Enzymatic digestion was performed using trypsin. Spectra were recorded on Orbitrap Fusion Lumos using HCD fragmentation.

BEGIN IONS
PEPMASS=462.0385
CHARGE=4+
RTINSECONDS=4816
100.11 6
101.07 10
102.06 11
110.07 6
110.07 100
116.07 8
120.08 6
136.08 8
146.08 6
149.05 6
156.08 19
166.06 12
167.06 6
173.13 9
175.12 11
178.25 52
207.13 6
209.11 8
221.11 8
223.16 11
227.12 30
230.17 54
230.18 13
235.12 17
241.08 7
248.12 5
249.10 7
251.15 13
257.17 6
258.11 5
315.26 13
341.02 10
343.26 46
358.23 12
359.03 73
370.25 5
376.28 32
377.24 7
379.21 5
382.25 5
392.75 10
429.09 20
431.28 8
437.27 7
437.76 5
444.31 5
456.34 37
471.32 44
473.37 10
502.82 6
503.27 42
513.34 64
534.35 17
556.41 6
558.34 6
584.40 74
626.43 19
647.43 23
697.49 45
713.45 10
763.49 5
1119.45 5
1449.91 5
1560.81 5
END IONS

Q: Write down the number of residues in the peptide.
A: 11 residues.

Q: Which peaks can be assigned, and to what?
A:
- 376.28: y1
- 513.34: y2
- 257.17: y2^2
- 626.43: y3
- 763.49: y4
- 382.25: y4^2
- 502.82: y6^2
- 343.26: b1
- 456.34: b2
- 584.40: b3
- 713.45: b4
- 437.76: y5-17^2
- 558.34: y7-17^2
- 315.26: a1
- 556.41: a3
- 379.21: int. LQH
- 101.07: immonium Q
- 102.06: immonium E
- 110.07: immonium H
- 230.17: cleaved tag

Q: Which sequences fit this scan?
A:
1) (+229.16)-IIQEQLQHLHK(+229.16) (99%)

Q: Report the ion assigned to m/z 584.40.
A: The ion at m/z 584.40 is b3, corresponding to the first 3 residues (IIQ), charge 1+.

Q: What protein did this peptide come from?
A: Rqc2 homolog RqcH (rqcH, B8FSE3), residues 319 to 329.

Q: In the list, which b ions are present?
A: b1, b2, b3 and b4.